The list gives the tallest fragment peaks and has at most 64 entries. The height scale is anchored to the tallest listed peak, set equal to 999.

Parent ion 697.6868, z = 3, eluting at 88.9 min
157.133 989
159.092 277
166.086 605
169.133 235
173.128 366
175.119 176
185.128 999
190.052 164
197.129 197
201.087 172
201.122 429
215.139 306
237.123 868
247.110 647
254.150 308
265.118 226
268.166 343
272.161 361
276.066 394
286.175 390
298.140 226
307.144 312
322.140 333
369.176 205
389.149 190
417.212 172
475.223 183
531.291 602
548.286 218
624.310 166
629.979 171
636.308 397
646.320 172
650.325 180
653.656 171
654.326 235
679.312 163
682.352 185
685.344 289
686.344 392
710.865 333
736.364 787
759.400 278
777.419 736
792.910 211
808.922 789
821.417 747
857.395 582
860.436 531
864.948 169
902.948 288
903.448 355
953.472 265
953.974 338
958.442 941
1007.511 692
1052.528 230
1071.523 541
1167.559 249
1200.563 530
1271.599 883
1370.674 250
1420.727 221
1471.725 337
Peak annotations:
ion	m/z
y6	777.419
y9 +DFQ	1167.559
y11²⁺ +PV	682.352
y12 +G	1420.727
y12²⁺	710.865
y14²⁺ +PV	808.922
b2 +VM(ox)	247.110
b4 +VE	475.223
y6-H2O	759.400
y15-NH3²⁺	864.948
First choice: VM(ox)VEPVGPVDFQPETFRK, 90%
Mods: oxidation on M2
Calculated monoisotopic mass: 2090.0507 Da
Mass error: -5.8 ppm
Explained intensity: 15%
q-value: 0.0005
Protein match: Large ribosomal subunit protein mL37 (Mrpl37, A0A3L7I6M7)
Location: 396-413
Taxon: Cricetulus griseus
Observed mass: 2090.039 Da
Likely also present: LATYGITVAELTGDHQLC(cam)K, charge 3, m/z 697.36; its peaks: b2 185.128, b3 286.175, y2 307.144, y4 548.286, y5 685.344, y7 857.395, y8 958.442, y9 1071.523, y10 1200.563, y11 1271.599, y12 1370.674, y13 1471.725

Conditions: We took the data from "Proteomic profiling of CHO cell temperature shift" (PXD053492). Taxonomy: Cricetulus griseus. Sample details: strain: CHO-K1 (monoclonal antibody producing); material: cells; medium: SFM-II; treatment: temperature shift to 31 °C. The proteins underwent trypsin digestion. Fragmentation was carried out by HCD, with Orbitrap Eclipse as the instrument.